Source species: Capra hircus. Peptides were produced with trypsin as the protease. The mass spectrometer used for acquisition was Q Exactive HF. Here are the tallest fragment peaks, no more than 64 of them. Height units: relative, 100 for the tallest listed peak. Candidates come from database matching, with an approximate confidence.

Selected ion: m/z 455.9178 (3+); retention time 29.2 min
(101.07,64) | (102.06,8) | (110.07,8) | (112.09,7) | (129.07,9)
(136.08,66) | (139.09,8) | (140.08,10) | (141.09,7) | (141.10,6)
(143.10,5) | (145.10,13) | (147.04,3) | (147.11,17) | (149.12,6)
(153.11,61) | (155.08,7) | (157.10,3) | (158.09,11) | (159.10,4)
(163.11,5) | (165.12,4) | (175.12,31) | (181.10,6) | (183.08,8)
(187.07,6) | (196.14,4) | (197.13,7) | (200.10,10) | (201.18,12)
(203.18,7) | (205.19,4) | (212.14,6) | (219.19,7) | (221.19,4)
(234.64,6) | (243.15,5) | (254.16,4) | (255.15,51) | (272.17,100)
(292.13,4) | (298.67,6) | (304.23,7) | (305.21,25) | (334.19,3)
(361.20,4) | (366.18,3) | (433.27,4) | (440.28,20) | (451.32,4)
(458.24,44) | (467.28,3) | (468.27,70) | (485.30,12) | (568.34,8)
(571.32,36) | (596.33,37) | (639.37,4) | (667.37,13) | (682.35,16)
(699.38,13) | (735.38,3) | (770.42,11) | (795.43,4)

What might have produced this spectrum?
[+304.2054]-YQAQLGEPR (99%)

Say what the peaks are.
imm(Q) 101.07 | imm(E) 102.06 | imm(R-17) 112.09 | imm(Y) 136.08 | y1-17 158.09 | y1 175.12 | int(GE) 187.07 | int(QA) 200.10 | y2-18 254.16 | y2-17 255.15 | y2 272.17 | a1 440.28 | y4 458.24 | b1 468.27 | a2 568.34 | y5 571.32 | b2 596.33 | a3 639.37 | b3 667.37 | y6-17 682.35 | y6 699.38 | y7 770.42 | b4 795.43

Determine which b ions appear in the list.
b1, b2, b3 and b4.